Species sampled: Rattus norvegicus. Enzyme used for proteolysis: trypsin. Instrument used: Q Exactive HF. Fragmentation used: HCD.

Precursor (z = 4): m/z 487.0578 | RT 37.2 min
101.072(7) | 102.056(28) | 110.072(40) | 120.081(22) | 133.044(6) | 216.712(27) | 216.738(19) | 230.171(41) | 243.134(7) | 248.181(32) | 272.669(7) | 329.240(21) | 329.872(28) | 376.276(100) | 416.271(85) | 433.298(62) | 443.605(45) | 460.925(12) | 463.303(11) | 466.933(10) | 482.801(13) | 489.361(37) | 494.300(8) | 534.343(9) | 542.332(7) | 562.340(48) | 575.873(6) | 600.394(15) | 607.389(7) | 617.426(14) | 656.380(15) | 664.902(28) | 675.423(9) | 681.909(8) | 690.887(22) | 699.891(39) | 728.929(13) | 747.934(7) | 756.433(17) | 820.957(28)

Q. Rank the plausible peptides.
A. (+229.16)-RK(+229.16)EDLLDQLK(+229.16) [very high, 99%]

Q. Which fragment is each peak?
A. 376.276: y1, 489.361: y2, 617.426: y3, 494.300: b4(2+), 329.872: b4(3+), 607.389: b6(2+), 664.902: b7(2+), 443.605: b7(3+), 728.929: b8(2+), 600.394: y3-17, 542.332: b5-17(2+), 482.801: parent-17(4+), 101.072: immonium Q, 102.056: immonium E, 230.171: tag ion

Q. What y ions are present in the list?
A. y1, y2 and y3.

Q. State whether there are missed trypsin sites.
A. The missed-cleavage count is 2, with no cut after R1 and K2.

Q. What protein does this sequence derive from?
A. NF-kappa-B-repressing factor (Nkrf, A0A0U1RRZ3), residues 761 to 770.